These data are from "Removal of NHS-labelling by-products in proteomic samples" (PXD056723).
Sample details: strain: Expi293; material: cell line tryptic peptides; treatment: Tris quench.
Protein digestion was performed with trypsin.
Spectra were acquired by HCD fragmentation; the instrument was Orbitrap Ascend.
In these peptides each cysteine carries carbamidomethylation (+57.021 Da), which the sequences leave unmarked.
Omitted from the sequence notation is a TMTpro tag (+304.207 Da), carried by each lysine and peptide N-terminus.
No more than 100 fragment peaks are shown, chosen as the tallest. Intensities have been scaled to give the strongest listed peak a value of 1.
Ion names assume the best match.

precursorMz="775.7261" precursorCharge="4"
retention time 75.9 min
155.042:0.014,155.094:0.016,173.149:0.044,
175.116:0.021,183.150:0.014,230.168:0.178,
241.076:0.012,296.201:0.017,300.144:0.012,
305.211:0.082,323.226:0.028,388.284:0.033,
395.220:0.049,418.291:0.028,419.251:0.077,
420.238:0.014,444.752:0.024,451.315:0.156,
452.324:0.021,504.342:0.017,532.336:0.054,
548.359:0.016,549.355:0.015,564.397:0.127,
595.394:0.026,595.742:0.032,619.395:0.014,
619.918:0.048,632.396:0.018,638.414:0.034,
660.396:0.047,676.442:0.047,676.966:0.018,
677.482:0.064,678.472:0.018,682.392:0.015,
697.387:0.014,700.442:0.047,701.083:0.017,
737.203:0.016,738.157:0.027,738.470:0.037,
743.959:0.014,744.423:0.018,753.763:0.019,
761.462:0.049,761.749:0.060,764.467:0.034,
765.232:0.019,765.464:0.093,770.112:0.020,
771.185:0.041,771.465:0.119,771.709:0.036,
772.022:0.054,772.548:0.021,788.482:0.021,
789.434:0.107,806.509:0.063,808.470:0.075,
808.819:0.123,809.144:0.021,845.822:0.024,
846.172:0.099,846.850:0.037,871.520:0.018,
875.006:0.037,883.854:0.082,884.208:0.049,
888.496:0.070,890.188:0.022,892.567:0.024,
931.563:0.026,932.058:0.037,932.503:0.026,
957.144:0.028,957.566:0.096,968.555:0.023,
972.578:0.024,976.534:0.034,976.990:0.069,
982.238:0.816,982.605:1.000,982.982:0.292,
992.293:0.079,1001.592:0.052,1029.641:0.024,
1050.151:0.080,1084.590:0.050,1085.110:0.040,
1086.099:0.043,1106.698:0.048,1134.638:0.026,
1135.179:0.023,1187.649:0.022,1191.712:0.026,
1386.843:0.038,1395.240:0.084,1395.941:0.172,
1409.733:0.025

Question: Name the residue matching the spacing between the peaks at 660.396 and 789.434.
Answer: Gap 129.038: glutamate (E), residue mass 129.043.

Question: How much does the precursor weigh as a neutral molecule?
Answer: Computed: 3098.875 Da. Method: (m/z − 1.00728) × 4.

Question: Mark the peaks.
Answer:
451.32: y_1 +K
564.40: y_2 +L
677.48: y_3 +I
806.51: y_4 +E
619.92: y_5^2+ +K
595.39: y_7^3+ +KL
957.14: y_8^2+ +E
638.41: y_8^3+
1050.15: y_10^2+ +GE
700.44: y_10^3+
1106.70: y_11^2+ +L
419.25: b_1 +N
532.34: b_2 +L
660.40: b_3 +Q
789.43: b_4 +E
888.50: b_5 +V
1001.59: b_6 +L
1187.65: b_8 +GE
875.01: b_10^2+ +EK
931.56: b_11^2+ +L
765.46: b_12^3+ +K
808.47: b_13^3+ +E
846.17: b_14^3+ +I
883.85: b_15^3+ +L
504.34: a_2
632.40: a_3
771.47: parent-NH3^4+
305.21: intact tag
932.06: b_11^2+ 13C

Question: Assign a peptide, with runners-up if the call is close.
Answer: NLQEVLGEEKLKEILK
Estimated probability: 0.99

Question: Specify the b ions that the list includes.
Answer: b1, b2, b3, b4, b5, b6, b8, b10, b11, b12, b13, b14 and b15.

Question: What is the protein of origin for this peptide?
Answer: Tyrosine--tRNA ligase, cytoplasmic (YARS1, P54577, Homo sapiens), residues 17 to 32; it is shared, with other genes numbering 2.

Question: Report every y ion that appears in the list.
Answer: y1, y2, y3, y4, y5, y7, y8, y10 and y11.